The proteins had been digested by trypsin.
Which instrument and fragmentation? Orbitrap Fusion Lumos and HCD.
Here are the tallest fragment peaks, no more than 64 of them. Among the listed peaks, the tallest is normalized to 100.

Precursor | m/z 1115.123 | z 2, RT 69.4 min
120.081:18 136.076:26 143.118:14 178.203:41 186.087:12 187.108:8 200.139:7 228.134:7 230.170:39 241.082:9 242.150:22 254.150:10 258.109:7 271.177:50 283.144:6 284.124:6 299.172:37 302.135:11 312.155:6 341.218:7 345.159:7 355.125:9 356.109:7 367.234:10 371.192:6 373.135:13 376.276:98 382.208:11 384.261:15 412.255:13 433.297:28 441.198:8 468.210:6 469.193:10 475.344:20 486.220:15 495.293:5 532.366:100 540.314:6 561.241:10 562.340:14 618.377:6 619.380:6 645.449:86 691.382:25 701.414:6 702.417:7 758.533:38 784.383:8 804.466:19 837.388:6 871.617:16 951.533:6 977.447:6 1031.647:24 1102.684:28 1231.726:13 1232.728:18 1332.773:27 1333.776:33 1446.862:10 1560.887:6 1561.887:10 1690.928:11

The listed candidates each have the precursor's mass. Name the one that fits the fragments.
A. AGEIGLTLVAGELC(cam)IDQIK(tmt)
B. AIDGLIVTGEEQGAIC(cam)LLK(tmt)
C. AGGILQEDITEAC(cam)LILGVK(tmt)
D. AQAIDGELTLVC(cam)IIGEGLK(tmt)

Answer C: AGGILQEDITEAC(cam)LILGVK(tmt).

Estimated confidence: 0.99
Identified fragments: 186.087 is b3, 228.134 is int(GGI), 230.170 is cleaved tag, 242.150 is int(LQ), 258.109 is int(QE), 271.177 is a4, 284.124 is int(TEA-18), 299.172 is b4, 302.135 is int(TEA), 341.218 is int(GGIL), 345.159 is int(AC(cam)L), 355.125 is int(QED-18), 371.192 is int(LQE), 373.135 is int(QED), 376.276 is y1, 384.261 is a5, 412.255 is b5, 475.344 is y2, 486.220 is int(LQED), 532.366 is y3, 540.314 is b6, 645.449 is y4, 758.533 is y5, 784.383 is b8, 871.617 is y6, 1031.647 is y7, 1102.684 is y8, 1231.726 is y9, 1232.728 is y9+i, 1332.773 is y10, 1333.776 is y10+i, 1560.887 is y12, 1561.887 is y12+i